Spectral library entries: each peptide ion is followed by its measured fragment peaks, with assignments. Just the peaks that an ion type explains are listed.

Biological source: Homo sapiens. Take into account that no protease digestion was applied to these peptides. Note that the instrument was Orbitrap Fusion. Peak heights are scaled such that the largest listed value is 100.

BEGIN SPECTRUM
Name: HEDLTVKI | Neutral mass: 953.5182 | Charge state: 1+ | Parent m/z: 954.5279
# mass Abundance annotation
260.198 7 y2+
267.109 50 b2+
312.156 9 DLT-H2O internal
330.166 7 DLT internal
359.264 6 y3+
382.137 60 b3+
467.225 15 a4+
495.222 54 b4+
578.259 100 b5-H2O+
596.269 34 b5+
667.341 15 a6+
677.328 56 b6-H2O+
695.338 49 b6+
END SPECTRUM
Match confidence: secure

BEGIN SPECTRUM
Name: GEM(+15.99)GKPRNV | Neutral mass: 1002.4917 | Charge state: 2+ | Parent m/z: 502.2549
# mass Abundance annotation
159.077 17 a2+
186.124 10 GK internal
187.072 16 b2+
205.064 2 M(+15.99)G internal
254.162 2 PR internal
270.109 3 b3-CH4SO+
277.085 2 EM(+15.99) internal
316.097 2 b3-H2O+
333.159 1 M(+15.99)GK internal
334.108 2 b3+
335.704 2 y6++
409.222 12 y7++
455.224 3 b5-CH4SO+
468.258 6 y4-NH3+
485.284 100 y4+
613.379 7 y5+
653.378 2 y6-NH3+
670.401 60 y6+
753.438 60 y7-CH4SO+
817.440 10 y7+
1003.498 25 p+
END SPECTRUM
Match confidence: secure

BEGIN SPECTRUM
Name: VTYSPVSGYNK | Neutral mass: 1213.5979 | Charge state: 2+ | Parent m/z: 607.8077
# mass Abundance annotation
136.076 61 immonium Y
147.113 3 y1+
169.133 8 PV-CO internal
173.129 32 a2+
183.113 8 b2-H2O+
197.129 5 PV internal
201.124 22 b2+
223.108 8 YS-CO internal
237.124 12 TY-CO internal
251.103 8 YS internal
261.155 16 y2+
265.118 6 TY internal
266.150 3 SPV-H2O internal
278.114 2 YN internal
284.161 8 SPV internal
308.124 3 SGY internal
341.182 4 PVSG internal
346.177 13 b3-H2O+
352.150 5 TYS internal
382.700 20 y7++
422.169 3 SGYN internal
424.219 4 y3+
481.240 17 y4+
504.245 4 PVSGY internal
551.247 3 y5-NH3+
568.273 63 y5+
618.291 7 PVSGYN internal
667.341 22 y6+
746.385 8 y7-H2O+
747.369 8 y7-NH3+
764.394 100 y7+
833.415 2 y8-H2O+
834.406 4 y8-NH3+
851.429 55 y8+
996.485 3 y9-H2O+
1014.486 43 y9+
1115.535 14 y10+
END SPECTRUM
Match confidence: secure